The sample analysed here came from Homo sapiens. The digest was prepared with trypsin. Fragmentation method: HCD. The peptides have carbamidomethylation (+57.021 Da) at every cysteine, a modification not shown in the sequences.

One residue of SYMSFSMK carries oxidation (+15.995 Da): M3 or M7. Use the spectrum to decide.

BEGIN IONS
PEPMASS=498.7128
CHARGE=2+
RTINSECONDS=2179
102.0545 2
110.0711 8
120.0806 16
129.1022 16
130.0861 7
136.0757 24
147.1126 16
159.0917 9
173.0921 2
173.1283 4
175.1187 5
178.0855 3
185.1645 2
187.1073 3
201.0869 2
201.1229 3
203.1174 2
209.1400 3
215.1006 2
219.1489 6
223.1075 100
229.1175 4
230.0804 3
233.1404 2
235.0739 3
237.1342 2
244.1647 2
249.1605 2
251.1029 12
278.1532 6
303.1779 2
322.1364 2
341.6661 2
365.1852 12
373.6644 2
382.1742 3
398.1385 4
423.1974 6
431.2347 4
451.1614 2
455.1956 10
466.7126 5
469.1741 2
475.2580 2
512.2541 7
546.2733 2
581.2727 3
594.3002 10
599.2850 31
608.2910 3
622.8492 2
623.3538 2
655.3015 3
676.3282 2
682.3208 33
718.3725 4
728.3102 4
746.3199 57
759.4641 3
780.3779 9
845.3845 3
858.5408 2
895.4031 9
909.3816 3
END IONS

A modification at M3 accounts for y3 at 365.1852, y4 at 512.2541 and y5 at 599.2850, whereas one at M7 does not. M3 is the modified position, so the peptide reads SYM[+15.9949]SFSMK.

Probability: 99%
Labelled peaks: {"120.0806": "immonium F", "129.1022": "y1-H2O", "130.0861": "y1-NH3", "136.0757": "immonium Y", "147.1126": "y1", "223.1075": "a2", "235.0739": "int(M[+15.9949]S)", "251.1029": "b2", "278.1532": "y2", "341.6661": "y6-CH4SO 2+", "365.1852": "y3", "373.6644": "y6 2+", "398.1385": "b3", "423.1974": "y7-CH4SO 2+", "455.1956": "y7 2+", "466.7126": "precursor-CH4SO 2+", "469.1741": "int(M[+15.9949]SFS)", "512.2541": "y4", "581.2727": "y5-H2O", "599.2850": "y5", "682.3208": "y6-CH4SO", "728.3102": "y6-H2O", "746.3199": "y6", "845.3845": "y7-CH4SO", "909.3816": "y7"}